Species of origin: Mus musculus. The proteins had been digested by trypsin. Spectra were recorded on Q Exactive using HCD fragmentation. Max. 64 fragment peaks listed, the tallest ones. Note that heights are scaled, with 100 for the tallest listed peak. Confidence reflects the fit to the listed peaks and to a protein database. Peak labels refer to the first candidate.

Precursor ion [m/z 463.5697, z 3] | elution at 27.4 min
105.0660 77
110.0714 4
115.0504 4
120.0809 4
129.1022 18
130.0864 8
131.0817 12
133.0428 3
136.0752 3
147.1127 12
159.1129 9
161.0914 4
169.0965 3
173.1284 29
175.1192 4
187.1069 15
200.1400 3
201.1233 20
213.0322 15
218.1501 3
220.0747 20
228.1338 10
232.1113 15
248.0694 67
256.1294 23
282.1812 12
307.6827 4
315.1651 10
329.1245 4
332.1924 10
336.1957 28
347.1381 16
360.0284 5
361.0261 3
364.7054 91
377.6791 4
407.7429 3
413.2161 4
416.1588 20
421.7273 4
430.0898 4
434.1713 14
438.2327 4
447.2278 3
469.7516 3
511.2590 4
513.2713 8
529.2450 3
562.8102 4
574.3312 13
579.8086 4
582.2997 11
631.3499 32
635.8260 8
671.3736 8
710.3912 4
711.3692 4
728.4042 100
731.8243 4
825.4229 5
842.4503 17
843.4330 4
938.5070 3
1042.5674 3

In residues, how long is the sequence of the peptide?
The peptide is 12 residues long.

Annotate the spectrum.
- 147.1127: y1
- 218.1501: y2
- 332.1924: y3
- 574.3312: y4
- 631.3499: y5
- 728.4042: y6
- 364.7054: y6(2+)
- 842.4503: y7
- 421.7273: y7(2+)
- 1042.5674: y9
- 248.0694: b2
- 347.1381: b3
- 434.1713: b4
- 129.1022: y1-H2O
- 130.0864: y1-NH3
- 200.1400: y2-H2O
- 201.1233: y2-NH3
- 315.1651: y3-NH3
- 825.4229: y7-NH3
- 413.2161: y7-NH3(2+)
- 938.5070: y8-NH3
- 469.7516: y8-NH3(2+)
- 513.2713: y9-NH3(2+)
- 562.8102: y10-NH3(2+)
- 329.1245: b3-H2O
- 416.1588: b4-H2O
- 529.2450: b5-H2O
- 220.0747: a2
- 159.1129: int. VS-CO
- 169.0965: int. VS-H2O
- 187.1069: int. VS
- 228.1338: int. LN
- 511.2590: int. NPGK[GG]
- 582.2997: int. PGK[GG]NA
- 133.0428: C(cam) immonium

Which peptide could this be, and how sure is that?
1. SC[Carbamidomethyl]VSLNPGK[GG]NAK, probability 0.99

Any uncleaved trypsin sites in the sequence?
No.